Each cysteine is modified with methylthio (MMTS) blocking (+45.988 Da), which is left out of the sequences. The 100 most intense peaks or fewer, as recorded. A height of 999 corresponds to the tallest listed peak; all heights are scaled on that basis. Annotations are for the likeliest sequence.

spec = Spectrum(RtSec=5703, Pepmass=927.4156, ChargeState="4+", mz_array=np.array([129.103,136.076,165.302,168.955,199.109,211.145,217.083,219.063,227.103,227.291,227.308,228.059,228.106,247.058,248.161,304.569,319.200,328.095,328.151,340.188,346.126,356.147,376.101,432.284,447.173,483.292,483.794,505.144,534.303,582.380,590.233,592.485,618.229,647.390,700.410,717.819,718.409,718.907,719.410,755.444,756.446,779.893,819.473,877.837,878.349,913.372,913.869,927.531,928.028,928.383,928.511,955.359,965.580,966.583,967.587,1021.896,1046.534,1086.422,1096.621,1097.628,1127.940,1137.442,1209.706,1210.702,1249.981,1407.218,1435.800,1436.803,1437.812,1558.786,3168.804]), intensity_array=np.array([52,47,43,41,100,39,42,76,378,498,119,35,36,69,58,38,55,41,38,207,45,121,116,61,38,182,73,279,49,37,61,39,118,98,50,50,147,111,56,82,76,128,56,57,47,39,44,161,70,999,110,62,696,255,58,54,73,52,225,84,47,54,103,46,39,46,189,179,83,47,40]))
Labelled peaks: 965.580 is y_9, 227.103 is internal PE, 505.144 is b_4, 966.583 is y_9 13C, 1096.621 is y_10, 340.188 is internal PEL, 1435.800 is y_13, 483.292 is y_9(2+), 1436.803 is y_13 13C, 718.409 is y_13(2+), 356.147 is internal PEE, 618.229 is b_5, 376.101 is b_3, 718.907 is y_13(2+) 13C, 1209.706 is y_11, 199.109 is internal TP, 647.390 is internal PLSHVL, 1097.628 is y_10 13C, 1437.812 is y_13 13C2, 755.444 is y_7, 219.063 is a_2, 756.446 is y_7 13C, 483.794 is y_9(2+) 13C, 247.058 is b_2, 955.359 is b_18-NH3(2+), 432.284 is y_4, 590.233 is a_5, 967.587 is y_9 13C2, 248.161 is y_2, 877.837 is b_16(2+), 719.410 is y_13(2+) 13C2, 319.200 is y_3, 129.103 is y_1-H2O, 534.303 is internal PLSHV, 136.076 is Y immonium, 1210.702 is y_11 13C, 346.126 is internal TDE, 217.083 is internal TD, 211.145 is internal PL, 328.151 is internal ETP, 447.173 is internal TDET
Call: CPEEIGAGDQGHM[Oxidation]FGYATDETPELMPLSHVLATK
Match confidence: highly likely
Modifications: oxidation on M13; Formula: C159H244N40O54S4; Protein: S-adenosylmethionine synthase 1 (SAM1, P23686); Species: Arabidopsis thaliana; Observed mass: 3705.633 Da; Order not shown by the fragments: C1-P2, G6-Y16, A17-T21, P22-E23, P26-L27, S28-V30, T33-K34

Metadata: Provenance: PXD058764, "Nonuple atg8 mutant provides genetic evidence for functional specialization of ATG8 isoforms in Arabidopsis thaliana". The sample analysed here came from Arabidopsis thaliana. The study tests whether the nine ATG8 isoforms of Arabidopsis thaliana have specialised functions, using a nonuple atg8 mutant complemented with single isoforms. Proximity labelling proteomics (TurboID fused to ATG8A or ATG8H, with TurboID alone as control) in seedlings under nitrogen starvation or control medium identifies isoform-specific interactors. Experimental condition: strain: Col-0; material: seedlings, 7-day-old; extract: streptavidin pull-down of biotinylated proteins, on-bead trypsin digest. Protease used: trypsin. The peptide ions were fragmented by HCD; the mass spectrometer was Orbitrap Exploris 480.